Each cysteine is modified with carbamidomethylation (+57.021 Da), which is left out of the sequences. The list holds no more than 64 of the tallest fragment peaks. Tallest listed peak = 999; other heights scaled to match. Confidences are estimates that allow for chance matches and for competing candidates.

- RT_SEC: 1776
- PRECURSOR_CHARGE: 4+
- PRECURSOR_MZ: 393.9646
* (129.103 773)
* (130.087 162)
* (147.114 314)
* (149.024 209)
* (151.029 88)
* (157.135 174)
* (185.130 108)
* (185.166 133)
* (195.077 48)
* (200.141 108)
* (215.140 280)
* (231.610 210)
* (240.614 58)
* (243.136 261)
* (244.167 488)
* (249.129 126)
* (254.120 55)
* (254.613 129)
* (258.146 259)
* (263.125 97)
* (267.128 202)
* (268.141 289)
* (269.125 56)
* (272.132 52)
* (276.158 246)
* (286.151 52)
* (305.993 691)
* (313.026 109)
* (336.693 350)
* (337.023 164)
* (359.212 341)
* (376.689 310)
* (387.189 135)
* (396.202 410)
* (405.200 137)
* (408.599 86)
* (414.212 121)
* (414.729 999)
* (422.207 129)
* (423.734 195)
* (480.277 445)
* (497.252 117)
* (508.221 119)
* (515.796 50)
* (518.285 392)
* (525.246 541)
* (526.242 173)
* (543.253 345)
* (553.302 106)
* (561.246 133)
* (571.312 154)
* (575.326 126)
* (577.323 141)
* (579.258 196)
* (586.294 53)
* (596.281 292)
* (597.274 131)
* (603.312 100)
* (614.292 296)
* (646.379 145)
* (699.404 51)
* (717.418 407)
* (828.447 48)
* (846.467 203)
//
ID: ERQEALEAKLEEK
Confidence: 99%
Molecular formula: C66H113N19O25
Calculated mass: 1571.8155 Da
Precursor error: +8.8 ppm
Protein: Chromatin assembly factor 1 subunit A (CHAF1A, Q13111)
Residues: 410-422
Species: Homo sapiens
Precursor neutral mass: 1571.829 Da
Interpreted peaks: y(7)-H2O++ = 414.729, y(1)-H2O = 129.103, b(4)-H2O = 525.246, y(8)++ = 480.277, b(3)-H2O = 396.202, y(6) = 717.418, y(4) = 518.285, b(4) = 543.253, y(6)++ = 359.212, y(1) = 147.114, b(5) = 614.292, b(5)-H2O = 596.281, b(2)-H2O = 268.141, int LE-CO = 215.140, int LE = 243.136, y(2)-H2O = 258.146, y(2) = 276.158, y(7) = 846.467, y(7)++ = 423.734, int AL-CO = 157.135, y(1)-NH3 = 130.087, y(10)-H2O++ = 571.312, y(5) = 646.379, y(3) = 405.200, y(3)-H2O = 387.189, b(3) = 414.212, int AL = 185.130, int AK = 200.141, b(4)-H2O++ = 263.125, b(2)-NH3 = 269.125, a(5) = 586.294, b(2) = 286.151, b(4)++ = 272.132, y(6)-H2O = 699.404, y(9)++ = 515.796, y(7)-H2O = 828.447

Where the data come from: Sample species: Homo sapiens. Digestion of the proteins employed trypsin. Fragmentation used: HCD.